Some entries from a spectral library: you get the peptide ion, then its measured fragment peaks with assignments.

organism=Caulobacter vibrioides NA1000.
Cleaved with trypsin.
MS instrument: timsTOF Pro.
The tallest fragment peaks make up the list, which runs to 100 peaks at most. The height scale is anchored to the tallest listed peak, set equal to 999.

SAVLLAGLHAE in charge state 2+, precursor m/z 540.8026
227.174,86
259.146,70
284.195,47 AVL internal
290.174,119
290.800,67
305.791,75
308.166,95
320.130,184
344.172,80
344.228,47
344.836,65
344.860,21
350.152,51
351.212,178
354.504,83
355.226,72
356.157,352 y3
356.235,42
362.183,81
365.249,83
368.236,44
371.192,55
371.227,300 b4
379.204,86
386.245,95
397.249,88
399.217,75
401.848,75
402.840,520
403.770,60
408.780,134
409.778,103
410.769,158
412.715,310
412.735,116
414.723,47
422.257,86
439.287,62
440.729,47
450.250,161
451.744,67
454.299,60
456.316,77
465.293,80
472.287,51
490.239,47
492.288,306
492.312,109
492.349,86
508.247,23 y5-H2O
526.255,365 y5
530.677,51
536.338,70
537.337,150 b6-H2O
563.319,55
564.334,103
577.372,86
579.390,60
589.373,49
597.297,999 y6
599.992,59
605.377,153
630.409,64
642.373,49
650.005,33
677.433,109
692.340,64
694.367,55
699.471,39
704.451,42
710.378,712 y7
710.440,44
712.377,153
805.461,47 y8-H2O
814.483,78
823.469,608 y8
922.536,197 y9
993.576,55 y10
1053.522,88
Chance of being right: 99%

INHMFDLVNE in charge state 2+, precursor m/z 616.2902
228.049,94
230.054,50
245.065,152
245.072,109 y2-NH3
262.098,151 y2
269.099,94
289.155,53
296.193,66
319.171,51
331.194,54
348.675,67
361.173,89 y3
365.195,98 b3
379.663,58 b6 2+
388.158,91
409.188,56
422.210,159
437.123,46
442.206,67
444.657,58
454.663,48
468.677,56
472.194,44
472.249,68
474.258,48 y4
483.684,71
486.272,94
496.234,217 b4
496.278,66
499.249,47
500.173,81
510.216,77
510.713,128
513.193,47
522.698,125
525.212,43
529.218,48
529.619,49
531.204,104 HMFD internal
539.258,54
542.757,51 b9 2+
543.259,83
548.238,43
552.231,56
566.221,54
567.216,46
572.322,72
576.246,52
584.222,51
591.751,64
595.772,74
606.744,230
608.298,86
611.184,50
613.217,58
619.326,77
631.232,57
631.332,57
643.313,75 b5
644.313,82
645.252,94
646.244,60
648.270,66
657.211,59
669.339,53
698.349,63
722.333,47
737.253,55
741.289,92
741.312,99 b6-NH3
758.330,846 b6
794.154,45
810.358,50
830.323,89
831.381,44
835.313,53
839.230,44
843.421,138 a7
854.382,110 b7-NH3
857.388,121
871.413,999 b7
871.446,95
872.490,44
874.421,66
888.352,52
907.479,50
915.487,48
942.485,291 a8
944.433,48
953.478,91
970.458,65
970.478,715 b8
972.229,56
987.467,77
1016.474,83
1056.525,47
1085.472,53
1085.505,61
1186.469,619
1192.557,67
Chance of being right: 99%

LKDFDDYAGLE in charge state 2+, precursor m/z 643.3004
214.081,31
229.090,86
261.142,93 y2
272.116,55
279.103,33
282.143,35
314.174,40
315.188,35
318.164,37 y3
318.201,28
340.165,36
346.155,36
357.208,107
357.218,41 b3
367.665,36 b6 2+
371.189,32 y4-H2O
372.221,31
378.119,31
386.674,31
408.157,28
409.175,52
419.188,45
426.691,33
440.277,56
463.716,31
465.162,61 DDYA internal
469.240,31
470.235,33
477.157,48
480.187,32
481.256,32
485.217,29
486.271,34 b4-H2O
492.212,29
504.204,32
504.277,105 b4
506.219,53 KDFD internal
507.226,88
512.189,31
513.200,104
517.237,31
518.747,34
519.158,29
522.193,34
538.298,37
555.779,48
556.309,41
563.789,38
569.265,46
569.773,53 b10 2+
570.793,38
590.781,53
596.770,41
597.783,31
601.300,30 b5-H2O
608.267,54
612.331,35
619.310,78 b5
621.252,53
628.227,33
629.284,29
635.305,32
645.033,34
648.329,55
656.220,53
667.297,29 y6
668.311,29
676.329,41
709.250,43
727.254,149
732.308,33
734.329,36 b6
773.349,29
775.356,112
784.317,39
791.353,57
822.342,36
852.393,66
854.398,51
878.384,57
879.353,40
881.400,29
883.345,52
895.344,32
897.392,43 b7
898.400,182
907.412,54
912.388,46
914.313,44
923.427,50
940.440,47 a8
943.448,617
943.492,83
968.432,250 b8
981.449,32
1007.442,63 b9-H2O
1025.453,999 b9
1057.549,34
1111.542,33
1138.543,318 b10
Chance of being right: 99%

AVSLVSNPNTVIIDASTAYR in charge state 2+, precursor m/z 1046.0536
313.109,87
335.206,75
338.173,43
343.231,113 a4
353.217,179 b4-H2O
359.137,151
371.226,48 b4
372.221,68
381.214,81
387.226,77 SLVS internal
396.230,65
412.182,81
423.241,56
430.198,79
440.247,69
442.303,133 a5
444.243,35
454.329,40
458.183,139
463.188,53
466.253,48
470.296,363 b5
501.271,59
511.272,77
529.331,71 a6
536.280,53
537.289,59
539.319,100 b6-H2O
543.251,52
554.268,59
555.204,60
556.276,56
557.320,96 b6
563.251,69
569.360,69
571.262,57
572.242,84
572.299,69
573.302,108
609.341,51
610.335,56
626.281,51
627.316,103
636.330,103
642.311,104
643.377,45 a7
653.356,51 b7-H2O
654.368,55
655.361,52
658.653,55
669.360,44
671.365,396 b7
673.426,53
706.289,52
710.385,39
710.887,72 y13 2+
715.395,41
739.318,56
739.370,48
756.349,41
757.356,55
767.403,95
768.421,187 b8
778.378,52
783.362,163 y7
838.409,55
861.949,123
874.447,93
874.470,40
882.453,88 b9
896.450,350 y8
927.470,71
945.482,65
952.482,47 y18-NH3 2+
1007.546,72
1009.497,63
1010.544,77 y19 2+
1020.024,76
1029.036,59
1039.049,140
1049.337,41
1054.601,37
1055.589,56
1065.565,89 b11-NH3
1108.610,83 y10
1109.646,39
1114.488,51
1122.543,48
1131.959,49
1178.658,41 b12-NH3
1183.415,37
1211.767,56
1309.761,37
1334.681,60
1421.728,88
1423.787,57 b14
1449.765,37
1520.777,64
2074.083,224
2091.111,999 precursor
Chance of being right: 99%